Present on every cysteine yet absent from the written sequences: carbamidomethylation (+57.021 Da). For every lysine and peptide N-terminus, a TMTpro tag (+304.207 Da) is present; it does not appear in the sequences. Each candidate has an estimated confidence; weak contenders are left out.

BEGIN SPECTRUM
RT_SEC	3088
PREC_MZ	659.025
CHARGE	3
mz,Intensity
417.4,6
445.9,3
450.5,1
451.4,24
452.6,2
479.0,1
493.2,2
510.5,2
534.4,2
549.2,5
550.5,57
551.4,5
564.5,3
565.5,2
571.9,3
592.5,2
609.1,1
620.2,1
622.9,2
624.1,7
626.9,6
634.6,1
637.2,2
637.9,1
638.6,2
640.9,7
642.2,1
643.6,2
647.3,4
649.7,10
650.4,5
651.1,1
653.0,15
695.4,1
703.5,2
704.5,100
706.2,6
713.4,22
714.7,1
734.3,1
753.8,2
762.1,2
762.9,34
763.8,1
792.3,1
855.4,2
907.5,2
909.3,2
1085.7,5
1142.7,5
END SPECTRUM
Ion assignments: 417.4 y5^2, 445.9 y6^2, 451.4 y1, 452.6 y1 13C, 550.5 y2, 551.4 y2 13C, 571.9 b8^2, 649.7 y3, 653.0 precursor-18^3, 704.5 b11-18^2, 713.4 b11^2, 762.9 b12^2, 855.4 b5, 1085.7 b7, 1142.7 b8
Peptide call: GSNEYTEGPSVVK
ID confidence: high
Monoisotopic mass: 1974.0555 Da
Matched intensity: 77%
Species: Homo sapiens
Stretches of unproven order: G1-Y5, T6-E7, P9-S10

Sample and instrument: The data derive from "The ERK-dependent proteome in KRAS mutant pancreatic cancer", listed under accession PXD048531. Material from Homo sapiens was analysed. Sample conditions: material: cultured cells; health: pancreatic ductal adenocarcinoma (KRAS mutant); extract: total peptides (global proteome); multiplexed conditions: SCH772984 1 uM vs vehicle (DMSO), 1 h and 24 h; fraction: 15. The digestion used trypsin. Setup: Orbitrap Fusion Lumos, CID. Expect fragment mass errors of up to 0.5 m/z.